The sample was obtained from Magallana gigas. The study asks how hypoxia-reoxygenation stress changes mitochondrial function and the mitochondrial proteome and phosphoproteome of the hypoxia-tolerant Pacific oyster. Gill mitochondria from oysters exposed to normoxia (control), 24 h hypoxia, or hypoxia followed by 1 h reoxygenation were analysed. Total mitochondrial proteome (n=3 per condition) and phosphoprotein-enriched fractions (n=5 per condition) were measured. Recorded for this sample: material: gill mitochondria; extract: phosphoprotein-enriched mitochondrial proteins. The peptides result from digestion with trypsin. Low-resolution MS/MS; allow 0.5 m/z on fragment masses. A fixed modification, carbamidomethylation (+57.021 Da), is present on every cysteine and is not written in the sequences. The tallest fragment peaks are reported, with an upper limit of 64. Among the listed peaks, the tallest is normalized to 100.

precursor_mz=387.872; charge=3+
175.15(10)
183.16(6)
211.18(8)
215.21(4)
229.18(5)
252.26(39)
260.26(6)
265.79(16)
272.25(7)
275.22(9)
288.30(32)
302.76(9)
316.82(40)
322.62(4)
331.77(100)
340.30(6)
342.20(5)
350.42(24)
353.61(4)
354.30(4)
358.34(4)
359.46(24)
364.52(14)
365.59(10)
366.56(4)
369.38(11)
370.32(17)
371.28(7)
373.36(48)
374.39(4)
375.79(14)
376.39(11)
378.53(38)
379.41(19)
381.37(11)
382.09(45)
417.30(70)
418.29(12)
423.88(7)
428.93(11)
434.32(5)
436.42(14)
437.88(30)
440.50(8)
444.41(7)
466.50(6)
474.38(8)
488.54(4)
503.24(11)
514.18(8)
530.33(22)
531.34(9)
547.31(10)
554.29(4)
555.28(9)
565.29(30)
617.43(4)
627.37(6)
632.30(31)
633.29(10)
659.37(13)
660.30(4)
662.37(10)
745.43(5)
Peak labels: y(1) = 175.15 | b(4)^2 = 252.26 | y(4)^2 = 265.79 | b(2) = 275.22 | y(2) = 288.30 | b(5)^2 = 316.82 | b(6)^2 = 373.36 | precursor-H2O^3 = 382.09 | y(3) = 417.30 | y(3) 13C = 418.29 | b(7)-H2O^2 = 428.93 | b(7)^2 = 437.88 | y(7)^2 = 444.41 | b(4) = 503.24 | y(4) = 530.33 | y(4) 13C = 531.34 | b(5) = 632.30 | b(5) 13C = 633.29 | y(5) = 659.37 | y(5) 13C = 660.30 | b(6) = 745.43
Putative IDs: {"HHLDELELR": 0.99}
Matched intensity: 48%; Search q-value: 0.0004